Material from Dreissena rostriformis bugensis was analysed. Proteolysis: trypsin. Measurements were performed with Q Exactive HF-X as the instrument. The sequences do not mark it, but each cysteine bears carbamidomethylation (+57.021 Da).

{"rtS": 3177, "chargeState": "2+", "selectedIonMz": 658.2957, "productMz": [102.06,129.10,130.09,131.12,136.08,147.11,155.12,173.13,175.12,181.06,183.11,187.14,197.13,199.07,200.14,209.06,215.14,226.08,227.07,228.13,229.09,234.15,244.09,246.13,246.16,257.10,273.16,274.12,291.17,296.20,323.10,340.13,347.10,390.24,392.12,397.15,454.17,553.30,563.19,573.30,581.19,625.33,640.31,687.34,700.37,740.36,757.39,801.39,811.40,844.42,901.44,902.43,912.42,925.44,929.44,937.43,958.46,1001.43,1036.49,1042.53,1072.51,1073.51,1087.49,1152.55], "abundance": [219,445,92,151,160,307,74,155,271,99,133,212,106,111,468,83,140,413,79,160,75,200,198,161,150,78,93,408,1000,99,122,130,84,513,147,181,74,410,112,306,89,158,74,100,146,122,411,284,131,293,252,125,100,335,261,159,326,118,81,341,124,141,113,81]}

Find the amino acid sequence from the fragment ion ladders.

Precursor m/z = 658.2957, charge = 2+, neutral mass = 1314.577 Da.

y-ion series, C-terminus onward, starting at 19.018 (water plus a proton):
y1 147.11: +128.09 = K
y2 234.15: +87.04 = S
y3 291.17: +57.02 = G
y4 390.24: +99.07 = V
y5 553.30: +163.06 = Y
y7 757.39: +204.09 = a gap that may be F + G (this step gives no order)
y8 844.42: +87.03 = S
y9 901.44: +57.02 = G
y10 958.46: +57.02 = G
y11 1072.51: +114.05 = N
MH+ exceeds the last y ion by 243.07, corresponding to a gap that may be D + Q, or E + N (this step gives no order)

That gives <gap 243.07>NGGS<gap 204.09>YVGSK; these steps do not settle the rest.

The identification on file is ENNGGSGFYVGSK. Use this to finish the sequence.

EN weighs 243.086, for the gap of 243.07.
GF weighs 204.090, for the gap of 204.09.
Its calculated mass is 1314.584 Da, and the precursor gives 1314.577.

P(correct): 0.99
Ion assignments:
ion	m/z
a1	102.06
y1-H2O	129.10
y1-NH3	130.09
immonium Y	136.08
y1	147.11
b2-H2O	226.08
b2-NH3	227.07
internal NN	229.09
y2	234.15
b2	244.09
y3-H2O	273.16
y3	291.17
b3-H2O	340.13
y4	390.24
b4-H2O	397.15
b5-H2O	454.17
y5	553.30
y7-NH3	740.36
y7	757.39
y8	844.42
y9	901.44
y10	958.46
y11	1072.51
y11 isotope	1073.51